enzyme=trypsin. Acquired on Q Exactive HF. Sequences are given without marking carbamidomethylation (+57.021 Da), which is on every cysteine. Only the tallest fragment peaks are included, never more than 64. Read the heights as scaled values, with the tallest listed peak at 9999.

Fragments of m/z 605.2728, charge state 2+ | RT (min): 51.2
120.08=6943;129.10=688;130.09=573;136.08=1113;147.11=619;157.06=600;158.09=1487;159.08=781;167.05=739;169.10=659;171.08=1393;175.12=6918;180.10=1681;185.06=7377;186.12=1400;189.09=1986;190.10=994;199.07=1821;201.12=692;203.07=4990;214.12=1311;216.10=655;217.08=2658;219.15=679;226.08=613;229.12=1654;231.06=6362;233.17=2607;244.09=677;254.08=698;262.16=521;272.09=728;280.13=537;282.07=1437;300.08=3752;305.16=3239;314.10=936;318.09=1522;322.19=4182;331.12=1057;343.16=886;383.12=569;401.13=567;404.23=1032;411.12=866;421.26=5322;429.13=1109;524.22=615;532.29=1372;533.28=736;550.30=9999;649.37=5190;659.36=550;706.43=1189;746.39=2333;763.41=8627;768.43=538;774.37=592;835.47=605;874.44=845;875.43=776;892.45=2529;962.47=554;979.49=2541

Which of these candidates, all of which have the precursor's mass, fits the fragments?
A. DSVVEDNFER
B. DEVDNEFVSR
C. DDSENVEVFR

The peptide is DDSENVEVFR (C).

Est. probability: 99%
Annotated peaks:
y4	550.30
y6	763.41
immonium F	120.08
y1	175.12
b2	231.06
y3	421.26
y5	649.37
a2	203.07
y2	322.19
b3-H2O	300.08
y2-NH3	305.16
int(SE)	217.08
y8	979.49
y7	892.45
y6-NH3	746.39
int(SE-CO)	189.09
int(SE-H2O)	199.07
int(VE)	229.12
b3	318.09
y1-NH3	158.09
int(NV-CO)	186.12
y4-H2O	532.29
int(NV)	214.12
b4-H2O	429.13
int(SEN)	331.12
y3-NH3	404.23
int(ENV)	343.16
y7-H2O	874.44
y7-NH3	875.43
int(VE-CO)	201.12
int(EN)	244.09
int(EN-CO)	216.10
int(EN-H2O)	226.08